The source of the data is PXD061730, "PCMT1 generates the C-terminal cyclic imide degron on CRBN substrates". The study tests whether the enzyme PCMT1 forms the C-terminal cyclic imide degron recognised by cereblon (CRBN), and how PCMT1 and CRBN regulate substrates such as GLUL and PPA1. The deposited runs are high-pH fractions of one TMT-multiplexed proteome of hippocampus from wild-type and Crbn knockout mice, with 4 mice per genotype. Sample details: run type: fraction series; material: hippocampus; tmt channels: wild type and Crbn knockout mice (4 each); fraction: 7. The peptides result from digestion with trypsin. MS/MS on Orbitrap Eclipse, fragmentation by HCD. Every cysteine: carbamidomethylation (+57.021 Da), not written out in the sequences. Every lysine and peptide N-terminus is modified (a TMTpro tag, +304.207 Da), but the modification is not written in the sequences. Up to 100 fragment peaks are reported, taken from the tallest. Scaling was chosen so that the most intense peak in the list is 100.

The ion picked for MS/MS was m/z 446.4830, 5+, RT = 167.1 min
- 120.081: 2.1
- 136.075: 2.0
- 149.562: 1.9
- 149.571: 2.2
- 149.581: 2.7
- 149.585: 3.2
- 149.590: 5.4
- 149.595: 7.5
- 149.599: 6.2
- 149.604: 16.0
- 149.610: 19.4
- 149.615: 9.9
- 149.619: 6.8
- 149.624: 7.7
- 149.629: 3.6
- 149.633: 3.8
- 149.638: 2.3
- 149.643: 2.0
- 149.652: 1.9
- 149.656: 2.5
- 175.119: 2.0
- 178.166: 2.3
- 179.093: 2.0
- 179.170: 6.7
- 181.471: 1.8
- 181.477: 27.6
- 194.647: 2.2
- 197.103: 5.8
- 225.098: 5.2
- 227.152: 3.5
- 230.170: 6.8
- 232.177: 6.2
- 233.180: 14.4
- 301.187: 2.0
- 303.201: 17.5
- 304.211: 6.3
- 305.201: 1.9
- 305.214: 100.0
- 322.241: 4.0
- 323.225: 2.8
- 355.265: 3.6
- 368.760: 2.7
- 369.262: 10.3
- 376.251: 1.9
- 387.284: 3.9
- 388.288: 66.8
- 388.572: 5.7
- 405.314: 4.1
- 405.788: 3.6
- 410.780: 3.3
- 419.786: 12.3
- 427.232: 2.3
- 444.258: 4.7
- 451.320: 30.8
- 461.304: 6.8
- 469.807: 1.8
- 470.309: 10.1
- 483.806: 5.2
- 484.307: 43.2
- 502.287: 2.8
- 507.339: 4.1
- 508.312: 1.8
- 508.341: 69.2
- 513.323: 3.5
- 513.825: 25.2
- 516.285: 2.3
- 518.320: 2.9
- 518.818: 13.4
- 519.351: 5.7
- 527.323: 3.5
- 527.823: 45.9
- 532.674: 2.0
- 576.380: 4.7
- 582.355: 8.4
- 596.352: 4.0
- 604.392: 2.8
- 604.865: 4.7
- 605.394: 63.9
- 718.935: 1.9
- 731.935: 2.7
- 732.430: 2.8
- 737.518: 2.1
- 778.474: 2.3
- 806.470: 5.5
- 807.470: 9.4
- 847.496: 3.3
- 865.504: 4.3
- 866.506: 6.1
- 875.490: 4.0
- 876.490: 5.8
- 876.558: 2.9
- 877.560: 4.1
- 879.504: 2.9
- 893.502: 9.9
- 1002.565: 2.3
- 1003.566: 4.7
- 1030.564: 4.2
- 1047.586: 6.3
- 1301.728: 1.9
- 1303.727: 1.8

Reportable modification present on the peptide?
No, there is none to report.

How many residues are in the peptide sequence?
Residue count: 9.

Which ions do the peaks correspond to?
451.320 [y1] | 508.341 [y2] | 605.394 [y3] | 303.201 [y3²⁺] | 519.351 [y4²⁺] | 737.518 [b1] | 369.262 [b1²⁺] | 419.786 [b2²⁺] | 484.307 [b3²⁺] | 527.823 [b4²⁺] | 596.352 [b5²⁺] | 410.780 [b2-H2O²⁺] | 518.818 [b4-H2O²⁺] | 305.214 [intact tag]

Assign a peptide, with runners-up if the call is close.
KTESHKPGK (confident, 99%)

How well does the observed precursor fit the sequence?
Theory gives m/z 446.4832; the error is then -0.4 ppm.

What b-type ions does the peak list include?
b1, b2, b3, b4 and b5.